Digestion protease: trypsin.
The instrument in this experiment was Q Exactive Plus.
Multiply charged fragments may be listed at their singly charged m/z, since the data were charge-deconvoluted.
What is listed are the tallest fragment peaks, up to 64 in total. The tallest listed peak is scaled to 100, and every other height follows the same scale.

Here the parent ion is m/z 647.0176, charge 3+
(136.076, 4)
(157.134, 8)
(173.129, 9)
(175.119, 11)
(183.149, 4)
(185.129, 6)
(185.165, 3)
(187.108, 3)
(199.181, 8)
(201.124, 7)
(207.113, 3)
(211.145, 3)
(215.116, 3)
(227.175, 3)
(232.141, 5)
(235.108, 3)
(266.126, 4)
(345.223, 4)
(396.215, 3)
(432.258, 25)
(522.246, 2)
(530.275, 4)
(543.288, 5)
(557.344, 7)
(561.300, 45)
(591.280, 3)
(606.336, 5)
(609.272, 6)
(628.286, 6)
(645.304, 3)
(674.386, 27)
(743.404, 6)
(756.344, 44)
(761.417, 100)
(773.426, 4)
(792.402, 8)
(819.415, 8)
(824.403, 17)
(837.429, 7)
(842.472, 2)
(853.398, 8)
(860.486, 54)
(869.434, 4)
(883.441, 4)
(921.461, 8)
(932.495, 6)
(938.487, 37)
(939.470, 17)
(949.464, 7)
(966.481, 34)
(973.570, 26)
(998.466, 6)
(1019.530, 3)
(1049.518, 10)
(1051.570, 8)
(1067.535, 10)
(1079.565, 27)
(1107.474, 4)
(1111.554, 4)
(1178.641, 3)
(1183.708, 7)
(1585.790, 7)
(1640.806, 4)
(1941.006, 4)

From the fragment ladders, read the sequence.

Neutral mass 1938.031 Da (precursor m/z 647.0176, 3+).

The y series goes from the C-terminus, and its starting value is water plus a proton (19.018):
y1 175.119: +156.101 = R
y2 232.141: +57.022 = G
y3 345.223: +113.082 = L/I
y4 432.258: +87.035 = S
y5 561.300: +129.042 = E
y6 674.386: +113.086 = L/I
y7 761.417: +87.031 = S
y8 860.486: +99.069 = V
y9 973.570: +113.084 = L/I
y11 1183.708: +210.138 = maybe L/I + P; order not shown
What is left from the last y ion to MH+: 755.33 = a gap of unknown composition

The b ladder begins at 1.007 (a proton) and is read from the N-terminus:
b2 235.108: +234.101 = maybe A + Y, or F + S, or H + P; order not shown
b? 628.286: +393.178 = a gap of unknown composition
b? 756.344: +128.058 = Q
b? 853.398: +97.054 = P
b? 966.481: +113.083 = L/I
b? 1079.565: +113.084 = L/I
b? 1178.641: +99.076 = V

Sequence with mass gaps: [234.101 Da][393.178 Da]QPLLVSLESLGR. Read L as L or I.

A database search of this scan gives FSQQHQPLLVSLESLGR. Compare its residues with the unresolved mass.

234.101: FS, 234.100 by calculation
393.178: QQH, 393.176 by calculation
Whole peptide: calculated 1938.032 Da, measured 1938.031.

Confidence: almost certain
Marked peaks: 173.129 (int SL-CO) | 175.119 (y1) | 183.149 (int PL-CO) | 187.108 (int VS) | 199.181 (int LL-CO) | 201.124 (int SL) | 207.113 (a2) | 211.145 (int PL) | 215.116 (y2-NH3) | 227.175 (int LL) | 232.141 (y2) | 235.108 (b2) | 266.126 (int QH) | 345.223 (y3) | 432.258 (y4) | 522.246 (int QQHQ) | 543.288 (y5-H2O) | 561.300 (y5) | 628.286 (b5) | 674.386 (y6) | 743.404 (y7-H2O) | 756.344 (b6) | 761.417 (y7) | 842.472 (y8-H2O) | 853.398 (b7) | 860.486 (y8) | 938.487 (a8) | 949.464 (b8-NH3) | 966.481 (b8) | 973.570 (y9) | 1051.570 (a9) | 1079.565 (b9) | 1178.641 (b10) | 1183.708 (y11)